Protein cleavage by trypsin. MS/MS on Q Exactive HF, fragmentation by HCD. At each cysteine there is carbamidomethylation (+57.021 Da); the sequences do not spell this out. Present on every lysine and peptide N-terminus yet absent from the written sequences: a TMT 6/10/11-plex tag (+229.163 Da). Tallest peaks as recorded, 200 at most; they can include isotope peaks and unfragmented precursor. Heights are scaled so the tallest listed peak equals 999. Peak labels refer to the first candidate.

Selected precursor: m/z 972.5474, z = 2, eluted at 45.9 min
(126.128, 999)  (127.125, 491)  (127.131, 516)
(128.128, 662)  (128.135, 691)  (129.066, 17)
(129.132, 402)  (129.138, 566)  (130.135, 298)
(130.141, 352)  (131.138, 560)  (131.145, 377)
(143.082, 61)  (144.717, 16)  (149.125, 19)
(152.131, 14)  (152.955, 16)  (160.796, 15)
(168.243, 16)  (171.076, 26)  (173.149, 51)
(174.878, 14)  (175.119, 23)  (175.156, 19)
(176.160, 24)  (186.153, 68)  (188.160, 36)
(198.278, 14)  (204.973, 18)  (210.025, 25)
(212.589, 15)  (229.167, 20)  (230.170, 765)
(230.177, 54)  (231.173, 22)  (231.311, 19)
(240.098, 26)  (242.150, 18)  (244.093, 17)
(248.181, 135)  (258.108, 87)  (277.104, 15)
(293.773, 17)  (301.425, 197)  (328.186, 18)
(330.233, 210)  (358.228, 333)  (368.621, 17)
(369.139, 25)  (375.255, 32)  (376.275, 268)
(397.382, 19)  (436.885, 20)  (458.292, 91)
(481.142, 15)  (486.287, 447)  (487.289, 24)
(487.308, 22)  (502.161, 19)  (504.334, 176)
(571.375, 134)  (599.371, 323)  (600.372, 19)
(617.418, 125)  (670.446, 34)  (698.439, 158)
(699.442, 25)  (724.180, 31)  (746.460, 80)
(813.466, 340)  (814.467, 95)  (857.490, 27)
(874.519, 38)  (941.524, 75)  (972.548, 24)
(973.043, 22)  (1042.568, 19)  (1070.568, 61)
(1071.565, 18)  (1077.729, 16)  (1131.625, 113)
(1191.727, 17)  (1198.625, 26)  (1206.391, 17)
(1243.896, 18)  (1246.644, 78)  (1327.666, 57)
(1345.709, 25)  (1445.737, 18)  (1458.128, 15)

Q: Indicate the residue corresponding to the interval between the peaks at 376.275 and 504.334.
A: Here the gap is 128.059, a match for glutamine (Q) with its residue mass of 128.059.

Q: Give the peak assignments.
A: 376.275 = y1 +K; 504.334 = y2 +Q; 617.418 = y3 +L; 746.460 = y4 +E; 874.519 = y5 +Q; 1131.625 = y7 +QE; 1246.644 = y8 +D; 1345.709 = y9 +V; 358.228 = b1 +Q; 486.287 = b2 +Q; 599.371 = b3 +L; 698.439 = b4 +V; 813.466 = b5 +D; 941.524 = b6 +Q; 1070.568 = b7 +E; 1198.625 = b8 +Q; 1327.666 = b9 +E; 487.308 = y2-17; 857.490 = y5-17; 330.233 = a1; 458.292 = a2; 571.375 = a3; 670.446 = a4; 1042.568 = a7; 972.548 = parent^2+; 240.098 = int. QE-18; 242.150 = int. QL; 244.093 = int. DQ; 258.108 = int. QE; 328.186 = int. LVD; 230.170 = tag ion; 126.128 = reporter; 127.125 = reporter; 127.131 = reporter; 128.128 = reporter; 128.135 = reporter; 129.132 = reporter; 129.138 = reporter; 130.135 = reporter; 130.141 = reporter; 131.138 = reporter; 131.145 = reporter; 231.173 = tag ion iso1; 487.289 = b2 iso1; 600.372 = b3 iso1; 699.442 = b4 iso1; 814.467 = b5 iso1; 973.043 = parent^2+ iso1; 1071.565 = b7 iso1

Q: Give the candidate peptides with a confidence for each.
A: QQLVDQEQELQK
Reliability: very high